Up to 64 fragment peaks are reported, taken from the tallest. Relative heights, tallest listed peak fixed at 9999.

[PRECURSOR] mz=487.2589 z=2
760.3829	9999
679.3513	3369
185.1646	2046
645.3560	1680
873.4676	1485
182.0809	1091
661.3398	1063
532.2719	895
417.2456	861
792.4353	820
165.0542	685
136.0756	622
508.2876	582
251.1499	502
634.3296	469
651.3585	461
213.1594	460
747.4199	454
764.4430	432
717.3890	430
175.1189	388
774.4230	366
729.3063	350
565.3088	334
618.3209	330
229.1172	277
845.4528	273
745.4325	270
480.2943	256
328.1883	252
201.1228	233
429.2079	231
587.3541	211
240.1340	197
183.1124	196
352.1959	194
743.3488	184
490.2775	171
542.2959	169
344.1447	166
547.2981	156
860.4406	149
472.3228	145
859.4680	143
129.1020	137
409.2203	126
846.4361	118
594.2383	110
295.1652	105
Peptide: LHTGVGNIY
Estimated probability: 99%
Runners-up: -
Formula: C44H68N12O13
Share of listed intensity explained: 31%
Backbone bonds with an ion: 7 of 8
Precursor neutral mass: 972.503 Da
Termini: one end was not made by the enzyme
Peak labels: immonium Y at 136.0756, y(1) at 182.0809, b(2) at 251.1499, y(2) at 295.1652, b(3) at 352.1959, b(4) at 409.2203, a(5) at 480.2943, b(5)-H2O at 490.2775, b(5) at 508.2876, b(6)-H2O at 547.2981, b(6) at 565.3088, a(7) at 651.3585, b(7)-H2O at 661.3398, b(7) at 679.3513, a(8) at 764.4430, b(8)-H2O at 774.4230, b(8) at 792.4353

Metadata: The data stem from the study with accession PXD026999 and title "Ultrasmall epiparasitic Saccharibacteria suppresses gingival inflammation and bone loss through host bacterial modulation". Taxon: Schaalia odontolytica. Conditions of this sample: material: cell wall; medium: brain heart infusion (BHI) broth; time: 24 h growth; extract: mutanolysin-released cell wall proteins. Enzyme used for proteolysis: trypsin. Source instrument: Orbitrap Fusion.